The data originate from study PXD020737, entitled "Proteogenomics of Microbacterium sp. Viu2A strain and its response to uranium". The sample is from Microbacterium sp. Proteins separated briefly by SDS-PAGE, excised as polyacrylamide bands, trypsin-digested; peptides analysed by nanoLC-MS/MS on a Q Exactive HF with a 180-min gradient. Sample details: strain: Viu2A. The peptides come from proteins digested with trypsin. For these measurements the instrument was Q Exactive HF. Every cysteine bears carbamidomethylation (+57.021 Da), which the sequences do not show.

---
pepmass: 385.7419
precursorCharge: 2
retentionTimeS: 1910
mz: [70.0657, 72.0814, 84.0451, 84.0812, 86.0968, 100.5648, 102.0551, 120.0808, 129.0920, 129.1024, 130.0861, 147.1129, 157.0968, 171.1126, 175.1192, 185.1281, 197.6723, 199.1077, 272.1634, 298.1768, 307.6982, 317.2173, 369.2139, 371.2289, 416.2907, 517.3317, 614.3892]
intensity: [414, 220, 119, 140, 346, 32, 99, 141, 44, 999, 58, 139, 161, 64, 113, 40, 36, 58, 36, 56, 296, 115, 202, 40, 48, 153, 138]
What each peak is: 129.1024 a2 | 70.0657 immonium P | 307.6982 y6++ | 72.0814 immonium V | 369.2139 int(PTVA) | 157.0968 b2 | 517.3317 y5 | 84.0812 immonium K-NH3 | 147.1129 y1 | 614.3892 y6 | 317.2173 y3 | 171.1126 int(VA) | 199.1077 int(PT) | 130.0861 y1-NH3 | 298.1768 int(VPT) | 416.2907 y4 | 371.2289 int(TVAV)
Suggested sequence: GVPTVAVK
Match confidence: near certain
Modified residues: none
Elemental formula: C35H63N9O10
Precursor error: -0.7 ppm
Cleavages seen: 5 of 7